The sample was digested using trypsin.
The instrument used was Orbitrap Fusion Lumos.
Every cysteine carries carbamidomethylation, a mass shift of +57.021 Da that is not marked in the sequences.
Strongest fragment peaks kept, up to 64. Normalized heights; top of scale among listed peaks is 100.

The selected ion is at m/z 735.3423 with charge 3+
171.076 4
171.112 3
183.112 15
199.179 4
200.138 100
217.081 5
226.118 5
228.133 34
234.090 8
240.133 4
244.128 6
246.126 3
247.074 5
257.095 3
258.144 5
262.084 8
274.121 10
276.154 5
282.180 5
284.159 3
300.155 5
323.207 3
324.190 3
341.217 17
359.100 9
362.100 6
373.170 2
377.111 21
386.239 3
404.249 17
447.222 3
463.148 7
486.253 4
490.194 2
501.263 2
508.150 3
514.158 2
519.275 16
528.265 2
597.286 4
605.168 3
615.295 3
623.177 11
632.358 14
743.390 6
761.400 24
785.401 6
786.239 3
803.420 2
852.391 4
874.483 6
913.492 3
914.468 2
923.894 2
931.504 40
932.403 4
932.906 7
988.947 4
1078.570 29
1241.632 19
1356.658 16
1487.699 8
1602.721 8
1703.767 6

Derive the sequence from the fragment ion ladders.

Neutral precursor mass: 2203.005 Da, from m/z 735.3423 at charge 3+.

y ladder from the C-terminus, baseline water + proton = 19.018:
y2 276.154: +257.136 = a gap consistent with A + W, or E + K, or R + T
y3 404.249: +128.095 = K
y4 519.275: +115.026 = D
y5 632.358: +113.083 = L/I
y6 761.400: +129.042 = E
y7 874.483: +113.083 = L/I
y8 931.504: +57.021 = G
y9 1078.570: +147.066 = F
y10 1241.632: +163.062 = Y
y11 1356.658: +115.026 = D
y12 1487.699: +131.041 = M
y13 1602.721: +115.022 = D
y14 1703.767: +101.046 = T
MH+ - last y ion: 500.25 = a gap, left open

b series, read from the N-terminus, beginning at a proton (1.007):
b2 228.133: +227.126 = a gap consistent with A + R, or L/I + N, or Q + V
b3 341.217: +113.084 = L/I

Across the two ladders, b 341.217 to the complement of y 1703.767: 160.04 = C(+57.02)

These singly charged ions give only part of the sequence: [gap 227.126]LCTDMDYFGLELDK[gap 257.136]. Mass does not tell L from I, so L stands for either.

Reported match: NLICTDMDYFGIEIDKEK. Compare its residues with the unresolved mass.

227.126: NL, 227.127 by calculation
257.136: EK, 257.138 by calculation
The whole peptide comes to 2203.018 Da, against 2203.005 measured.

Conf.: 99%
Matched peaks: internal-GI at 171.112; a2 at 200.138; internal-TD at 217.081; b2 at 228.133; internal-CT-CO at 234.090; internal-DK at 244.128; internal-IC-CO at 246.126; internal-DM at 247.074; y2-H2O at 258.144; internal-CT at 262.084; internal-IC at 274.121; y2 at 276.154; internal-GIE at 300.155; b3-H2O at 323.207; b3-NH3 at 324.190; b3 at 341.217; internal-CTD-H2O at 359.100; internal-DMD at 362.100; internal-DKE at 373.170; internal-CTD at 377.111; y3-H2O at 386.239; y3 at 404.249; internal-FGIE at 447.222; internal-TDMD at 463.148; internal-EIDK at 486.253; internal-ICTD at 490.194; y4-H2O at 501.263; internal-CTDM at 508.150; y4 at 519.275; y5 at 632.358; y6-H2O at 743.390; y6 at 761.400; y14(2+) at 852.391; y7 at 874.483; y8-H2O at 913.492; y15-NH3(2+) at 923.894; y8 at 931.504; y15(2+) at 932.403; y15(2+) M+1 at 932.906; y16(2+) at 988.947; y9 at 1078.570; y10 at 1241.632; y11 at 1356.658; y12 at 1487.699; y13 at 1602.721; y14 at 1703.767